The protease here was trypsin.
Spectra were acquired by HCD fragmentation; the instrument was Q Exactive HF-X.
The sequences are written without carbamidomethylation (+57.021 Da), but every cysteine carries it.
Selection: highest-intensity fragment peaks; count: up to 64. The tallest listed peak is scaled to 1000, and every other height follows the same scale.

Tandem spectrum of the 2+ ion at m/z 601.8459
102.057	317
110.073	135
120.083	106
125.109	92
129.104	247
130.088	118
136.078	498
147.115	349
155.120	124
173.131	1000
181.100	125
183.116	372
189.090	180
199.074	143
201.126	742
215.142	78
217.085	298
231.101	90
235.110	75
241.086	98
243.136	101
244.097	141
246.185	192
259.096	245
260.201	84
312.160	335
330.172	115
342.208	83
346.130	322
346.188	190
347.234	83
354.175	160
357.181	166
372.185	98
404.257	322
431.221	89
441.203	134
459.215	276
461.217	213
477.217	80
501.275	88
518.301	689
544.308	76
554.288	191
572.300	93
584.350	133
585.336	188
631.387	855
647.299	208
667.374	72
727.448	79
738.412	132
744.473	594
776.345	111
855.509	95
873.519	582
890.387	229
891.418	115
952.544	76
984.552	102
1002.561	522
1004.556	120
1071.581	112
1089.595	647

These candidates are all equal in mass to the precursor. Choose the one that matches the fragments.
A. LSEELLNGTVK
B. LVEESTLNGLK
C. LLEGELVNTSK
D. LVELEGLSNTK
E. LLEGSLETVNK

(A)
For the b and y ions, the match counts are 14 for A, 4 for B, 2 for C, 3 for D and 2 for E.

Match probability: 99%
Assigned peaks:
- 102.057: immonium E
- 129.104: y1-H2O
- 130.088: y1-NH3
- 147.115: y1
- 173.131: a2
- 183.116: b2-H2O
- 189.090: internal SE-CO
- 199.074: internal SE-H2O
- 201.126: b2
- 215.142: internal EL-CO
- 217.085: internal SE
- 231.101: internal EE-CO
- 241.086: internal EE-H2O
- 243.136: internal EL
- 246.185: y2
- 259.096: internal EE
- 312.160: b3-H2O
- 330.172: b3
- 346.130: internal SEE
- 347.234: y3
- 404.257: y4
- 431.221: a4
- 441.203: b4-H2O
- 459.215: b4
- 501.275: y5-NH3
- 518.301: y5
- 544.308: a5
- 554.288: b5-H2O
- 572.300: b5
- 631.387: y6
- 667.374: b6-H2O
- 727.448: y7-NH3
- 744.473: y7
- 855.509: y8-H2O
- 873.519: y8
- 984.552: y9-H2O
- 1002.561: y9
- 1071.581: y10-H2O
- 1089.595: y10